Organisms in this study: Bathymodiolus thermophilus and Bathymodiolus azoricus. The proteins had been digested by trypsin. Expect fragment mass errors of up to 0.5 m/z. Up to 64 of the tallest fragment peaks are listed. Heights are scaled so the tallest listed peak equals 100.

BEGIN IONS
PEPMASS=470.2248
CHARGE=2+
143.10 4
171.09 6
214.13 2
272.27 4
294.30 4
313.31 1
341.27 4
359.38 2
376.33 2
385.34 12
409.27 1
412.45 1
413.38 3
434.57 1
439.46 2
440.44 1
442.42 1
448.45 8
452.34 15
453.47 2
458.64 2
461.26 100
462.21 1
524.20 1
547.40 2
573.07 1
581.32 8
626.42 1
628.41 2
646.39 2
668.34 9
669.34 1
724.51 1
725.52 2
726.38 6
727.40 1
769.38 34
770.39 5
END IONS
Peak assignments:
y2 +FK 294.30
y3 +D 409.27
y5 +GD 581.32
y6 +S 668.34
y7 +T 769.38
y7++ 385.34
b2 +GI 171.09
b3 +T 272.27
b7 646.39
b4-H2O 341.27
a2 143.10
p-H2O++ 461.26
y6 isotope 669.34
y7 isotope 770.39
First choice: GITSGDDFK
Confidence in the match: confident
Chemical formula: C40H62N10O16
Error: +0.6 ppm
Explained intensity: 76%
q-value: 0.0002
Order not fixed by the main ion series: G1-I2, G5-D6, F8-K9